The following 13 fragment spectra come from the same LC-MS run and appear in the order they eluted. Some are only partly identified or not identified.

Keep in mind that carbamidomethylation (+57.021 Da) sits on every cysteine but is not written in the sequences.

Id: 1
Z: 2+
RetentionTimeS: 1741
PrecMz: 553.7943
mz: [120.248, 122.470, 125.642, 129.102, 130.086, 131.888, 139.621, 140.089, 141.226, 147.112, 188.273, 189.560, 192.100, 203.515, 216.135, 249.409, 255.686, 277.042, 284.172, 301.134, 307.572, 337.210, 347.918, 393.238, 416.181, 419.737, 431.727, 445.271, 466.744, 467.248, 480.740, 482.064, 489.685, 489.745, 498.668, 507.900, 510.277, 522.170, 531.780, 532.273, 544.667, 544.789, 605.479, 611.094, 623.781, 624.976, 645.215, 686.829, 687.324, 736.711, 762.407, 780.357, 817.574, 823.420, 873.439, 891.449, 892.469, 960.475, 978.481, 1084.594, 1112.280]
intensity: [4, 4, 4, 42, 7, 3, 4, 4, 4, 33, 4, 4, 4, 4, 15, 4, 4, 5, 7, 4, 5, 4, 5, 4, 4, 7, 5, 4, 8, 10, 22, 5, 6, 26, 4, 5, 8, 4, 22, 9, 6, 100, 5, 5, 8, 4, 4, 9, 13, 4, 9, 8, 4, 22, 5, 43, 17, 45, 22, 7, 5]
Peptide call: SKEETILHK with a sodium ion in place of a proton (+21.982 Da) (unlocalised) (0.90)
Peak identities: 147.112 y1; 284.172 y2; 762.407 y6; 891.449 y7; 510.277 y8^2; 216.135 b2; 823.420 b7; 960.475 b8; 480.740 b8^2; 129.102 y1-H2O; 130.086 y1-NH3; 873.439 y7-H2O; 544.789 p-H2O^2

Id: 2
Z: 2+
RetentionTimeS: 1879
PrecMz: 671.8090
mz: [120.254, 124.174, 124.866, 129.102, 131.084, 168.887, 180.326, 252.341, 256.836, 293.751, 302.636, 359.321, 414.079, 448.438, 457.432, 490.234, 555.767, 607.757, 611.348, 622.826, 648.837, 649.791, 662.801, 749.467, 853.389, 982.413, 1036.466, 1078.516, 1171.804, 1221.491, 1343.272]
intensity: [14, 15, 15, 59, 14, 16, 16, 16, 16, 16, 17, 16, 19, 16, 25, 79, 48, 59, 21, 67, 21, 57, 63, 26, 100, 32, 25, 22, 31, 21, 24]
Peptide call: MTKEPLGQECK plus a sodium ion in place of a proton (+21.982 Da), site not determined (0.40)
Peak identities: 853.389 y7; 555.767 y9^2; 490.234 b4; 129.102 y1-H2O; 662.801 p-H2O^2

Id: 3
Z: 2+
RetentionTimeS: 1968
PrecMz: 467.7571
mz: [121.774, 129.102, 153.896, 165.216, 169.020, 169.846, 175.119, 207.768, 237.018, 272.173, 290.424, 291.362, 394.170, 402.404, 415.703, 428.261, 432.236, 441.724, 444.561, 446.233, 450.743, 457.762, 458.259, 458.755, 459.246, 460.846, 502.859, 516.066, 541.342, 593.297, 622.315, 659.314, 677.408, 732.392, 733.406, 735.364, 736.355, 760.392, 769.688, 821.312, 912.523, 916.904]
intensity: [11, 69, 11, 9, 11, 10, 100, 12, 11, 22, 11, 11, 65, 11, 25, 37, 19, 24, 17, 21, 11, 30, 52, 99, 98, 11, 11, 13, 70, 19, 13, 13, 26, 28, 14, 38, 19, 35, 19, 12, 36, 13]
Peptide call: AKGDIPGVR plus a sodium ion in place of a proton (+21.982 Da), site not determined (0.90)
Peak identities: 175.119 y1; 428.261 y4; 541.342 y5; 735.364 y7; 432.236 y8^2; 394.170 b4; 760.392 b8; 732.392 a8; 458.755 p-H2O^2; 459.246 p-NH3^2

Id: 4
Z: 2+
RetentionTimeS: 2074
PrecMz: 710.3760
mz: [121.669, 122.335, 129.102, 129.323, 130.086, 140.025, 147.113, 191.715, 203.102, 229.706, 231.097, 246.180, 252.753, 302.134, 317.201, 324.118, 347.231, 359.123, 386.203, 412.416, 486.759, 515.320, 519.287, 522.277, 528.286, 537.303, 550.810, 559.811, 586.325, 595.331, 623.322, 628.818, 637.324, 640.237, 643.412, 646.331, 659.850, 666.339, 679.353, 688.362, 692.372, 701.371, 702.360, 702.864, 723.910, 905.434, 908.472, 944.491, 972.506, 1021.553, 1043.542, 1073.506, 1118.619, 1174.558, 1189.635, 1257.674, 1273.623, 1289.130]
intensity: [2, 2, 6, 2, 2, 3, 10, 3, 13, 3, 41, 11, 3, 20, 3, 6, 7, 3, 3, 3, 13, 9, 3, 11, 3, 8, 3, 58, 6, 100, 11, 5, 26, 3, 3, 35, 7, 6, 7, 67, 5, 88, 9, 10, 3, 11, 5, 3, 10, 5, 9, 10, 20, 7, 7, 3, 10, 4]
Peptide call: TEAPLNEKPATVK with a sodium ion in place of a proton (+21.982 Da); the site is not settled (0.90)
Peak identities: 147.113 y1; 246.180 y2; 347.231 y3; 515.320 y5; 643.412 y6; 908.472 y8; 1021.553 y9; 1118.619 y10; 559.811 y10^2; 1189.635 y11; 595.331 y11^2; 659.850 y12^2; 231.097 b2; 302.134 b3; 905.434 b8; 1073.506 b10; 1174.558 b11; 1273.623 b12; 637.324 b12^2; 129.102 y1-H2O; 130.086 y1-NH3; 550.810 y10-H2O^2; 586.325 y11-H2O^2; 628.818 b12-NH3^2; 203.102 a2; 701.371 p-H2O^2

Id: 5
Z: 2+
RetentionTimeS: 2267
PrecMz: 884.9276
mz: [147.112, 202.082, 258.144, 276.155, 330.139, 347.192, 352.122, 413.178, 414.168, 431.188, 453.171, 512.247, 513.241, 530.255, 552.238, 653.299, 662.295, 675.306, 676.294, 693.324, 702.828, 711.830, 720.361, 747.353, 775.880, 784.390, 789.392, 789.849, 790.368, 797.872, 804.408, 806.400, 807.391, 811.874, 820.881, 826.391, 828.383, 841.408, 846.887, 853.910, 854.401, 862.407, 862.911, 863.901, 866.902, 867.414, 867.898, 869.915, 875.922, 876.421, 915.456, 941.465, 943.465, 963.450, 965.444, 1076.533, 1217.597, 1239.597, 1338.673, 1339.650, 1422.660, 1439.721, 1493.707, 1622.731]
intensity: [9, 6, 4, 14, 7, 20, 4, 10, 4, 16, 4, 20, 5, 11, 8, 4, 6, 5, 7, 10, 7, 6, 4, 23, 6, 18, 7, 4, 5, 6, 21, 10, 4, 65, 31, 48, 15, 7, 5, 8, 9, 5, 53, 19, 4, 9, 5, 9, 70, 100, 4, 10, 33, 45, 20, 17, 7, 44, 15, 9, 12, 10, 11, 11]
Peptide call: no reliable match

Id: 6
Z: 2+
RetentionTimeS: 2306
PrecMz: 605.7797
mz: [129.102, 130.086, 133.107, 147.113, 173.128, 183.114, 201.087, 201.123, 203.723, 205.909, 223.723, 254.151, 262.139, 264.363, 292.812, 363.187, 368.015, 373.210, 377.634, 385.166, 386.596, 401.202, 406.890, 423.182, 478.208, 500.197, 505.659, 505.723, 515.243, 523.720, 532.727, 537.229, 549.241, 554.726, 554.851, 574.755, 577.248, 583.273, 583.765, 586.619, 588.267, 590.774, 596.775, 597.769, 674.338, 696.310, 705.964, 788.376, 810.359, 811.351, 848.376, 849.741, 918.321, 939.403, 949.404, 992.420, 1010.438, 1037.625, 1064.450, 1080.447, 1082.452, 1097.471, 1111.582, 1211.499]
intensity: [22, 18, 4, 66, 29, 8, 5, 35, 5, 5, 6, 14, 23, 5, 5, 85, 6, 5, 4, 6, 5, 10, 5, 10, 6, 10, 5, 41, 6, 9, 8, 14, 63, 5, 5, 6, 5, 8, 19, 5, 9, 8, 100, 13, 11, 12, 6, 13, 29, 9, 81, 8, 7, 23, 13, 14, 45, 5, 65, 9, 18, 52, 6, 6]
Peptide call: LSAENPVDTDK with a sodium ion in place of a proton (+21.982 Da); the site is not settled (0.90)
Peak identities: 147.113 y1; 262.139 y2; 363.187 y3; 500.197 y4; 696.310 y6; 810.359 y7; 939.403 y8; 1010.438 y9; 505.723 y9^2; 1097.471 y10; 549.241 y10^2; 201.123 b2; 401.202 b4; 515.243 b5; 848.376 b8; 1064.450 b10; 129.102 y1-H2O; 130.086 y1-NH3; 992.420 y9-H2O; 1080.447 y10-NH3; 183.114 b2-H2O; 254.151 b3-H2O; 173.128 a2; 373.210 a4; 596.775 p-H2O^2; 201.087 internal AE

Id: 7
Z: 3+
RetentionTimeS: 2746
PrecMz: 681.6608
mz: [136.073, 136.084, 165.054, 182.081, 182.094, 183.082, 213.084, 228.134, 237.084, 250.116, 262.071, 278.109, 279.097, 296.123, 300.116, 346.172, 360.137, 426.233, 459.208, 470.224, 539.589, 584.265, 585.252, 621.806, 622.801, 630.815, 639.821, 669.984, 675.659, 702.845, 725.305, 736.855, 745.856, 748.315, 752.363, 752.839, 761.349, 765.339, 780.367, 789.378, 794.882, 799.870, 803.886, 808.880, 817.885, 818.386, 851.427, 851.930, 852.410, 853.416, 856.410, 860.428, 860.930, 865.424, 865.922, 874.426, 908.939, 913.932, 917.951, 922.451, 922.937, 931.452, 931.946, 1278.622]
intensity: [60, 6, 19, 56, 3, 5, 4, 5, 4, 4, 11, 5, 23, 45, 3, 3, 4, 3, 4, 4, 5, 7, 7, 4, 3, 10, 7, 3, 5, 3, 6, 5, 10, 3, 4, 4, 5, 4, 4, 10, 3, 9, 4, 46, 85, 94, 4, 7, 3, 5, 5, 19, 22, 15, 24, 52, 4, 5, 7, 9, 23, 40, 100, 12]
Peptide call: ETEVHEKPSQLPDSGLNY (0.99)
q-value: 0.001
Peak identities: 182.081 y1; 296.123 y2; 765.339 y7; 360.137 b3; 459.208 b4; 725.305 b6; 853.416 b7; 1278.622 b11; 639.821 b11^2; 745.856 b13^2; 789.378 b14^2; 817.885 b15^2; 874.426 b16^2; 931.452 b17^2; 279.097 y2-NH3; 748.315 y7-NH3; 860.428 y8-H2O; 213.084 b2-H2O; 630.815 b11-H2O^2; 736.855 b13-H2O^2; 780.367 b14-H2O^2; 808.880 b15-H2O^2; 865.424 b16-H2O^2; 865.922 b16-NH3^2; 922.451 b17-H2O^2; 922.937 b17-NH3^2; 675.659 p-H2O^3; 228.134 internal LN; 300.116 internal PDS; 426.233 internal PSQL; 470.224 internal PDSGL; 584.265 internal PDSGLN; 136.073 imm Y; 818.386 b15^2+i

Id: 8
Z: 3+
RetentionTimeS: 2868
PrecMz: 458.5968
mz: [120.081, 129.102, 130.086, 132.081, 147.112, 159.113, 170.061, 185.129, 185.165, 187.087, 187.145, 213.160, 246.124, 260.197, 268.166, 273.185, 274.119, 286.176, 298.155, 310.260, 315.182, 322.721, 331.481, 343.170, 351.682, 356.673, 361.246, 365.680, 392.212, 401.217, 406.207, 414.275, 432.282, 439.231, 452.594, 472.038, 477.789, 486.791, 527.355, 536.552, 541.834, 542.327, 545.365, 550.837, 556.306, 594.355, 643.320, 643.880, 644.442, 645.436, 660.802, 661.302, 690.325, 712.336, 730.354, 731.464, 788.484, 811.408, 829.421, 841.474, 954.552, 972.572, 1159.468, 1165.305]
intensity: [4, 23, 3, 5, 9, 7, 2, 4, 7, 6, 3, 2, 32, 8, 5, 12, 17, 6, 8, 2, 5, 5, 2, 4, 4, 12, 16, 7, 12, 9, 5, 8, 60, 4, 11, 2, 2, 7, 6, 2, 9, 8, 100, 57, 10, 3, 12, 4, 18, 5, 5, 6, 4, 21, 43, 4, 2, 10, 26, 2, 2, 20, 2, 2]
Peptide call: SWKPSGSVLATIK (0.99)
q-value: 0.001
Peak identities: 147.112 y1; 260.197 y2; 361.246 y3; 432.282 y4; 545.365 y5; 273.185 y5^2; 322.721 y6^2; 731.464 y7; 788.484 y8; 972.572 y10; 486.791 y10^2; 550.837 y11^2; 643.880 y12^2; 274.119 b2; 643.320 b6; 730.354 b7; 365.680 b7^2; 829.421 b8; 129.102 y1-H2O; 130.086 y1-NH3; 414.275 y4-H2O; 527.355 y5-H2O; 954.552 y10-H2O; 477.789 y10-H2O^2; 541.834 y11-H2O^2; 542.327 y11-NH3^2; 712.336 b7-H2O; 356.673 b7-H2O^2; 811.408 b8-H2O; 406.207 b8-H2O^2; 246.124 a2; 452.594 p-H2O^3; 185.129 internal LA; 185.165 internal VL-CO; 213.160 internal VL; 268.166 internal LAT-H2O; 286.176 internal LAT; 315.182 internal WK

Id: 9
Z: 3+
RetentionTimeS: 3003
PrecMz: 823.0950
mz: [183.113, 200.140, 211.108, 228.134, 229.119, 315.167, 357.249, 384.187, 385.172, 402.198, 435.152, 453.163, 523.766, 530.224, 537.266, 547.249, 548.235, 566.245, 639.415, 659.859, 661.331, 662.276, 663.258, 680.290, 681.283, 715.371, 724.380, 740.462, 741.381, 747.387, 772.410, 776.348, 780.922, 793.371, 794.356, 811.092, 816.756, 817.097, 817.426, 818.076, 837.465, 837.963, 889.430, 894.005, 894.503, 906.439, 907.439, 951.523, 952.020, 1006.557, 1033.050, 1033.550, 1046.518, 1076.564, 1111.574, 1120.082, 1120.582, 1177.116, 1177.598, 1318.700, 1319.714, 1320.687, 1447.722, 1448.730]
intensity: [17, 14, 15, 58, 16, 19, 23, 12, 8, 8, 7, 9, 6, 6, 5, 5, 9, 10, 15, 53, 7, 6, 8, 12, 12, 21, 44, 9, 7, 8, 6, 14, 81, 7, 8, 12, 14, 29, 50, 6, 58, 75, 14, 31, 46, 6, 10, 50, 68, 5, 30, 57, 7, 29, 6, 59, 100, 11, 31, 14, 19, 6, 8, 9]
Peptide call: LNSSYDLLIEPQSHETPGKPLK as its M+1 isotope (0.40); LN[+0.9840]SSYDLLIEPQSHETPGKPLK (0.05)
The 1 Da shift has two readings: isotope or deamidation.
Peak identities for the first candidate: 357.249 y3; 639.415 y6; 740.462 y7; 1006.557 y9; 1318.700 y12; 659.859 y12^2; 724.380 y13^2; 780.922 y14^2; 837.465 y15^2; 894.005 y16^2; 951.523 y17^2; 1033.050 y18^2; 1076.564 y19^2; 1120.082 y20^2; 228.134 b2; 315.167 b3; 402.198 b4; 680.290 b6; 793.371 b7; 715.371 y13-H2O^2; 772.410 y14-NH3^2; 1111.574 y20-NH3^2; 211.108 b2-NH3; 384.187 b4-H2O; 385.172 b4-NH3; 547.249 b5-H2O; 548.235 b5-NH3; 662.276 b6-H2O; 663.258 b6-NH3; 776.348 b7-NH3; 889.430 b8-NH3; 1046.518 b19-H2O^2; 200.140 a2; 816.756 p-H2O^3; 817.097 p-NH3^3; 229.119 internal DL; 453.163 internal SSYD; 817.426 p-NH3^3+i; 837.963 y15^2+i; 894.503 y16^2+i; 952.020 y17^2+i; 1033.550 y18^2+i; 1120.582 y20^2+i; 1319.714 y12+i

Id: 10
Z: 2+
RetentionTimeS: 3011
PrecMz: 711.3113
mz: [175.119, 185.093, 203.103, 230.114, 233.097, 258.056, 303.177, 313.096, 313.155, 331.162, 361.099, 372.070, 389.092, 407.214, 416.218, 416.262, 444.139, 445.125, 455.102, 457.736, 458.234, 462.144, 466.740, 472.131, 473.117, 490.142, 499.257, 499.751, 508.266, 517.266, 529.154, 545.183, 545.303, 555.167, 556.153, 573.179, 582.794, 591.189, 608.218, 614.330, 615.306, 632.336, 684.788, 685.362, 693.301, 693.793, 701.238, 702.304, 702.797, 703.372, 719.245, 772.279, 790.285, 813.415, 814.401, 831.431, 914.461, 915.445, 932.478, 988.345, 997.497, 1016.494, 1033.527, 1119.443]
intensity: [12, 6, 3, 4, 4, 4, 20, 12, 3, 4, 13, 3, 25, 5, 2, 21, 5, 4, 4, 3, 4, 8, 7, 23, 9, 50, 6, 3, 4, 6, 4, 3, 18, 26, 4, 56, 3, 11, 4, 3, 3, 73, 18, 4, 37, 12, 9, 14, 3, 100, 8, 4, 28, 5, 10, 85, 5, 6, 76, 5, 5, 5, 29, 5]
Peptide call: CN[-17.0265]MTTQASELQR (0.70)
Peak identities: 175.119 y1; 303.177 y2; 416.262 y3; 545.303 y4; 632.336 y5; 703.372 y6; 831.431 y7; 416.218 y7^2; 932.478 y8; 466.740 y8^2; 1033.527 y9; 517.266 y9^2; 258.056 b2; 389.092 b3; 490.142 b4; 591.189 b5; 719.245 b6; 790.285 b7; 1119.443 b10; 614.330 y5-H2O; 615.306 y5-NH3; 685.362 y6-H2O; 813.415 y7-H2O; 814.401 y7-NH3; 407.214 y7-H2O^2; 914.461 y8-H2O; 915.445 y8-NH3; 457.736 y8-H2O^2; 458.234 y8-NH3^2; 1016.494 y9-NH3; 508.266 y9-H2O^2; 372.070 b3-NH3; 472.131 b4-H2O; 473.117 b4-NH3; 573.179 b5-H2O; 701.238 b6-H2O; 772.279 b7-H2O; 988.345 b9-H2O; 361.099 a3; 462.144 a4; 702.304 p-H2O^2; 702.797 p-NH3^2; 185.093 internal TT-H2O; 203.103 internal TT; 230.114 internal TQ; 233.097 internal MT; 331.162 internal TTQ

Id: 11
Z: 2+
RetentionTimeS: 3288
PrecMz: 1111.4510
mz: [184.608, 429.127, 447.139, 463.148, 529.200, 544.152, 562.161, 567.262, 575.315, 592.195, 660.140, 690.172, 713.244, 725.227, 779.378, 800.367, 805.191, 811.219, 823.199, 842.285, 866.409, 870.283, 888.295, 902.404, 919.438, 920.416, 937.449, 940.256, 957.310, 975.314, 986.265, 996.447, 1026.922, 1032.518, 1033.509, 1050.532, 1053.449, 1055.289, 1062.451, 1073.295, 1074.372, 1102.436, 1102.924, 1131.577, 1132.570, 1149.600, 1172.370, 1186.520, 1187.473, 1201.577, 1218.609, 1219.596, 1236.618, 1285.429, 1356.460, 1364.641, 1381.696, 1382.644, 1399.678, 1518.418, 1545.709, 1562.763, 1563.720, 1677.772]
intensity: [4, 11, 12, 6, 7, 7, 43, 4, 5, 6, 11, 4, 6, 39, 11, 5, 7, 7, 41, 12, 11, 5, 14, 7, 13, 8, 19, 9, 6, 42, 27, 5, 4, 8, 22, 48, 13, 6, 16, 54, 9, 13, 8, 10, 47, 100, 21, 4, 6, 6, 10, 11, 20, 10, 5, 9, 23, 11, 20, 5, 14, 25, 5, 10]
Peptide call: QAVHTNQSALVSYYDS[+79.9663]DED (0.95)
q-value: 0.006
Peak identities: 660.140 y5; 823.199 y6; 986.265 y7; 1073.295 y8; 1172.370 y9; 1285.429 y10; 779.378 b7; 866.409 b8; 937.449 b9; 1050.532 b10; 1149.600 b11; 1236.618 b12; 1399.678 b13; 1562.763 b14; 1677.772 b15; 447.139 y4-H3PO4; 562.161 y5-H3PO4; 725.227 y6-H3PO4; 805.191 y6-H2O; 888.295 y7-H3PO4; 975.314 y8-H3PO4; 1055.289 y8-H2O; 1074.372 y9-H3PO4; 1187.473 y10-H3PO4; 919.438 b9-H2O; 920.416 b9-NH3; 1032.518 b10-H2O; 1033.509 b10-NH3; 1131.577 b11-H2O; 1132.570 b11-NH3; 1218.609 b12-H2O; 1219.596 b12-NH3; 1381.696 b13-H2O; 1545.709 b14-NH3; 1062.451 p-H3PO4^2; 1102.436 p-H2O^2; 1102.924 p-NH3^2

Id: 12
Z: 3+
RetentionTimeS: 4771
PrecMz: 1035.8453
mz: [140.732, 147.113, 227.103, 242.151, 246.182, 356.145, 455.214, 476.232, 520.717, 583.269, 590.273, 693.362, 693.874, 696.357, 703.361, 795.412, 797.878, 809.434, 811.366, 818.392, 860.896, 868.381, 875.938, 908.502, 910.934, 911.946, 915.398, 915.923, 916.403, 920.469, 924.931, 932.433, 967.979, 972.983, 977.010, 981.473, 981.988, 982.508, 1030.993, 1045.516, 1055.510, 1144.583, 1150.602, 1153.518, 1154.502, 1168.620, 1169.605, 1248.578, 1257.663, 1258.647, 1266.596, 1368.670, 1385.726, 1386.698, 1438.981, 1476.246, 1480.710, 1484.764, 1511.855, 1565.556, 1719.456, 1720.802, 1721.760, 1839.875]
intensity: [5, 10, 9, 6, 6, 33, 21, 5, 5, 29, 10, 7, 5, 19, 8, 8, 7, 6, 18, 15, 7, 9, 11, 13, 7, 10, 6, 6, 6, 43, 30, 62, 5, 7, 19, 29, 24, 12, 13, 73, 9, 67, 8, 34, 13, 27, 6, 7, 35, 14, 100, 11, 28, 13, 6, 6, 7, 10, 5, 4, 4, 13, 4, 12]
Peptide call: IATNKES[+79.9663]TDILPEEVQLVLNDLNDDVK (0.75); IAT[+79.9663]NKESTDILPEEVQLVLNDLNDDVK (0.10); IATNKEST[+79.9663]DILPEEVQLVLNDLNDDVK (0.10)
The fragments leave the site open.
Peak identities for the first candidate: 147.113 y1; 246.182 y2; 476.232 y4; 590.273 y5; 703.361 y6; 818.392 y7; 932.433 y8; 1045.516 y9; 1144.583 y10; 1257.663 y11; 1385.726 y12; 693.362 y12^2; 920.469 y16^2; 977.010 y17^2; 520.717 b9^2; 1153.518 b10; 1266.596 b11; 811.366 b14^2; 1720.802 b15; 860.896 b15^2; 924.931 b16^2; 981.473 b17^2; 1030.993 b18^2; 1258.647 b22^2; 915.398 y8-NH3; 911.946 y16-NH3^2; 1168.620 b11-H3PO4; 1248.578 b11-H2O; 875.938 b16-H3PO4^2; 915.923 b16-H2O^2; 227.103 internal PE; 242.151 internal QL; 356.145 internal PEE; 455.214 internal PEEV; 583.269 internal PEEVQ; 696.357 internal PEEVQL; 916.403 y8-NH3+i

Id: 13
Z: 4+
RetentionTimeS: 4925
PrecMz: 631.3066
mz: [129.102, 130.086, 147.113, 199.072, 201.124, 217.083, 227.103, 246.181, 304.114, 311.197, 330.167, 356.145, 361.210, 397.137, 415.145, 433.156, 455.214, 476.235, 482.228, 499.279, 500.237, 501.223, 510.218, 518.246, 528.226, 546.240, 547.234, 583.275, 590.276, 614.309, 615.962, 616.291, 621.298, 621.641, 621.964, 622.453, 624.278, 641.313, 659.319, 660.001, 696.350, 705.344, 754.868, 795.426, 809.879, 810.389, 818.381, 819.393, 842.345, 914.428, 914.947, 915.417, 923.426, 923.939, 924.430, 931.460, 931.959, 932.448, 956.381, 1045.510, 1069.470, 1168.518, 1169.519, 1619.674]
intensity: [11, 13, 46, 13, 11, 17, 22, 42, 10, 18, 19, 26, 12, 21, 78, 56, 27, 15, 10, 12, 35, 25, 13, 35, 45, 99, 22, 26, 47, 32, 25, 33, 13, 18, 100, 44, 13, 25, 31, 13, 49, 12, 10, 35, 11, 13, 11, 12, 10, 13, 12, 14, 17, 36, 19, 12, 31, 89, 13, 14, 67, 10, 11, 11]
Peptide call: ESTDILPEEVQLVLNDLNDDVK, carrying an aluminium ion in place of three protons (+23.958 Da) at an undetermined site (0.90)
Peak identities: 147.113 y1; 246.181 y2; 361.210 y3; 476.235 y4; 590.276 y5; 842.345 y7; 956.381 y8; 1069.470 y9; 641.313 y11^2; 705.344 y12^2; 754.868 y13^2; 819.393 y14^2; 932.448 y16^2; 217.083 b2; 433.156 b4; 546.240 b5; 659.319 b6; 129.102 y1-H2O; 130.086 y1-NH3; 810.389 y14-H2O^2; 923.939 y16-NH3^2; 199.072 b2-H2O; 415.145 b4-H2O; 528.226 b5-H2O; 518.246 a5; 227.103 internal PE; 304.114 internal STD; 330.167 internal TDI; 356.145 internal PEE; 455.214 internal PEEV; 583.275 internal PEEVQ; 696.350 internal PEEVQL

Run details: The sample was prepared from Schizosaccharomyces pombe. The study asks which proteins associate with the essential fission yeast G-patch protein Cwf28, to place it within the spliceosome. Native Cwf28-containing complexes were isolated by tandem affinity purification from a TAP-tagged strain and identified by LC-MS/MS. Two biological replicates were each measured in technical duplicate, with no control pulldown. Sample conditions: strain: h- cwf28-TAP::KanMX4; genotype: Cwf28 C-terminally TAP-tagged; material: tandem affinity purification eluate from cells; treatment: bait: Cwf28-TAP; medium: YE + 5S, 32 °C; extract: tandem affinity purification, tryptic digest. Proteolysis was carried out with trypsin. The instrument in this experiment was LTQ Orbitrap Elite; ions were fragmented by HCD.